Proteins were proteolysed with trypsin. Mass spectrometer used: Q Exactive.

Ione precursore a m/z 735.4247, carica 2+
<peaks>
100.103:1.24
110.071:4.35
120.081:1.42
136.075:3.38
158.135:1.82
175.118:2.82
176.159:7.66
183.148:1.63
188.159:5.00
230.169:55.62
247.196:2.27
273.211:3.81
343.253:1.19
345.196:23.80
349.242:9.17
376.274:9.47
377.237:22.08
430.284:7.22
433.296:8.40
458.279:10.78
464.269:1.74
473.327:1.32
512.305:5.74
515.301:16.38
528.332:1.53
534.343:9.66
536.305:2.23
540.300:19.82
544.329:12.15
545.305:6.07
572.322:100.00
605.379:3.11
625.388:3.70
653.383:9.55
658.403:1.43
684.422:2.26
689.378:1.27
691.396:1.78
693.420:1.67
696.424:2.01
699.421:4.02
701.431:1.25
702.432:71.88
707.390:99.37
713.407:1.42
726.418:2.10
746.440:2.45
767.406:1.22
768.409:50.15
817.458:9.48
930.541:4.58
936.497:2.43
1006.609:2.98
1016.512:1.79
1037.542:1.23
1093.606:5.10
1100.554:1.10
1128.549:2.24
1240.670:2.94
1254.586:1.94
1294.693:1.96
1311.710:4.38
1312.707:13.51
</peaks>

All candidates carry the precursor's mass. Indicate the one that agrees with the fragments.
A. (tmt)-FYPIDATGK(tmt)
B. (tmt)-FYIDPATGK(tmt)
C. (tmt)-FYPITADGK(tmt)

B, i.e. (tmt)-FYIDPATGK(tmt). The b and y ions that match come to 10 for A, 14 for B and 7 for C.

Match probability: 99%
Labelled peaks: {"y(1)": 376.274, "y(2)": 433.296, "y(3)": 534.343, "y(4)": 605.379, "y(5)": 702.432, "y(6)": 817.458, "y(7)": 930.541, "y(8)": 1093.606, "b(1)": 377.237, "b(2)": 540.300, "b(3)": 653.383, "b(4)": 768.409, "b(6)": 936.497, "b(7)": 1037.542, "y(5)-18": 684.422, "a(1)": 349.242, "a(2)": 512.305, "a(3)": 625.388, "p-18^2": 726.418, "immonium F": 120.081, "immonium Y": 136.075, "cleaved tag": 230.169}